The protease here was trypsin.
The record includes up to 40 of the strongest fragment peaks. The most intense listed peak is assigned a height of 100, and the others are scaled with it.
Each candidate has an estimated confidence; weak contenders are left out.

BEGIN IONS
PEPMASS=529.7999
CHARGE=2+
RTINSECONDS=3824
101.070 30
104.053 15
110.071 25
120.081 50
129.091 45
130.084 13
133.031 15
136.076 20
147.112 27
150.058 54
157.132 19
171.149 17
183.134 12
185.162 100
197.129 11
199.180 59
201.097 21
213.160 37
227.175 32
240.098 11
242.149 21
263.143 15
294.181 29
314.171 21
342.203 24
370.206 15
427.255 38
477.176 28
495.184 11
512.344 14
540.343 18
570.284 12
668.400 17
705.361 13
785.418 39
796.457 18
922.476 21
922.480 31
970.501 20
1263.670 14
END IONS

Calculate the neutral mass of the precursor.
Take the m/z, subtract 1.00728, multiply what remains by 2, and you get 1057.585 Da.

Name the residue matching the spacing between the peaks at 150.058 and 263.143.
Taking the difference yields 113.085, in agreement with leucine or isoleucine (L/I), residue mass 113.084.

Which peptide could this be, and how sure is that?
LIAELQQIM
Match confidence: firm, 99%
Lower-ranked matches: none

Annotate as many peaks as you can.
mz,ion
101.07,imm(Q)
104.05,imm(M)
150.06,y1
199.18,a2
227.18,b2
263.14,y2
314.17,internal IAE
370.21,internal LQQ
427.26,b4
512.34,a5
540.34,b5
668.40,b6
796.46,b7

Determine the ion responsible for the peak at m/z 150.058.
The signal at m/z 150.058 corresponds to y1, namely the last residue (M), charge 1+.

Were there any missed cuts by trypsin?
No missed sites.